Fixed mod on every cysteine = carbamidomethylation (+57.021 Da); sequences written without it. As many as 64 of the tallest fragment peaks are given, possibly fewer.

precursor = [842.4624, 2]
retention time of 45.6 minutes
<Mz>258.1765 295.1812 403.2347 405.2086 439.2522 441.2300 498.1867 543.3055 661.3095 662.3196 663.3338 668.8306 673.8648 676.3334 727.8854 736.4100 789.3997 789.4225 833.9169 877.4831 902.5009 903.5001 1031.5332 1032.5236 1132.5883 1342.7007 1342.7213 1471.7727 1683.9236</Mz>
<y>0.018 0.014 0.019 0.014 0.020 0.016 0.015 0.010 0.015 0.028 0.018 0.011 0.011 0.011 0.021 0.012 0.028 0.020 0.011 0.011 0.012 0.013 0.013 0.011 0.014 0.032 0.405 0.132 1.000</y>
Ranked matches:
* VIEPITEIKEENAAK | 0.99
Modifications: none
Formula: C74H126N18O26
Calculated mass: 1682.9091 Da
Precursor error: +0.7 ppm
Share of listed intensity explained: 87%
Backbone bonds with an ion: 9 of 14
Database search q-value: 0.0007
Taxon: Flavobacterium johnsoniae
Neutral mass: 1682.910 Da
Termini: one end was not made by the enzyme
Order not shown by the fragments: V1-I2, N12-K15
Peak assignments: 403.2347 [y4]; 661.3095 [y6 +EE]; 789.3997 [y7 +K]; 902.5009 [y8 +I]; 1031.5332 [y9 +E]; 1132.5883 [y10 +T]; 1342.7213 [y12 +PI]; 1471.7727 [y13 +E]; 439.2522 [b4]; 727.8854 [y13-17^2]; 1683.9236 [precursor]; 903.5001 [y8 M+1]

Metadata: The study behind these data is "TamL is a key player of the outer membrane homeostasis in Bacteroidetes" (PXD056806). The biological source of the sample is Flavobacterium johnsoniae. Experimental condition: medium: CYE medium. Proteins were cut into peptides with trypsin. The measurements were made on timsTOF Pro.